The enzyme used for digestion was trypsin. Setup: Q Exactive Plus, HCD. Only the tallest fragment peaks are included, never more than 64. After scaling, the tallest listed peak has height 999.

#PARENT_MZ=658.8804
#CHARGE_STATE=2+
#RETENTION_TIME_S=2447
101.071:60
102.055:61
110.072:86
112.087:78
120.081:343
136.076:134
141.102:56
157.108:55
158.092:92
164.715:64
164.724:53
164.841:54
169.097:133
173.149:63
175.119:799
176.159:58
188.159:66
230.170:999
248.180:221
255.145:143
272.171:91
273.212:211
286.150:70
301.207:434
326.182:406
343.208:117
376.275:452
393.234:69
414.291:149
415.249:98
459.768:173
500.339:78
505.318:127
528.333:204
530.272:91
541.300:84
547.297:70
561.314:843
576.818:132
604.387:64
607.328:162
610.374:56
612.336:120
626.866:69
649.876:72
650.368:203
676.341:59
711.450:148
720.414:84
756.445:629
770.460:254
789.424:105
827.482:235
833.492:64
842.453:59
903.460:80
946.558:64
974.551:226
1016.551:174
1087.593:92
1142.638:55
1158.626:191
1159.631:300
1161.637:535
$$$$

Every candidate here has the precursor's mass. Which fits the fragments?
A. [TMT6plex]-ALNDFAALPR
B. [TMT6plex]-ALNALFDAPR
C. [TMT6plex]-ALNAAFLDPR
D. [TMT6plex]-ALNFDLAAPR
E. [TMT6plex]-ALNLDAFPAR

It is E, [TMT6plex]-ALNLDAFPAR.

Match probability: 0.99
Peak identities:
- cleaved tag, 230.170
- y5+, 561.314
- y1+, 175.119
- b5+, 756.445
- b1+, 301.207
- y3-NH3+, 326.182
- imm. F, 120.081
- b6+, 827.482
- b7+, 974.551
- a1+, 273.212
- b3+, 528.333
- precursor-NH3++, 650.368
- y9+, 1016.551
- b2+, 414.291
- int PA, 169.097
- y3+, 343.208
- y7+, 789.424
- y1-NH3+, 158.092
- y8+, 903.460
- a3+, 500.339
- imm. R-NH3, 112.087
- precursor-H2O++, 649.876
- a7+, 946.558
- y6+, 676.341
- int PA-CO, 141.102
- b9+, 1142.638
- y1-H2O+, 157.108